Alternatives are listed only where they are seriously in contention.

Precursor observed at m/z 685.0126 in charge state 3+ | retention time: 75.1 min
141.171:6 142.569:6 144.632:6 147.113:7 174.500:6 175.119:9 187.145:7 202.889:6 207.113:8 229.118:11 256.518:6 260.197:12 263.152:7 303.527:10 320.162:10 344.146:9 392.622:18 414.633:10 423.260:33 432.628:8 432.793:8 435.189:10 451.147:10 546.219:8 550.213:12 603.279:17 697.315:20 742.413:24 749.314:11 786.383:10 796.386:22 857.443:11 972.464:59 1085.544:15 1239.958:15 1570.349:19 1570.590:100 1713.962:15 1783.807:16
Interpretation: ETDKFISFLDDYGVYLK - fairly high
PTMs: none; Elemental formula: C97H141N19O30; Precursor error: +3.3 ppm; Intensity explained: 37%; Bonds covered: 7 of 16; Observed mass: 2052.016 Da; Order not fixed by the main ion series: E1-F8, Y12-V14
Fragment matches: y1 (147.11); y2 (260.20); y3 (423.26); y6 (742.41); y7 (857.44); y8 (972.46); y9 (1085.54); b5-H2O (603.28); int. YGV (320.16); int. LDD (344.15); int. DYGV (435.19); int. DDYG (451.15)

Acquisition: Organism(s): Schistosoma mansoni. Sample details: material: esophageal fragment; time: adult, 45 days after mouse infection. The digest was prepared with trypsin.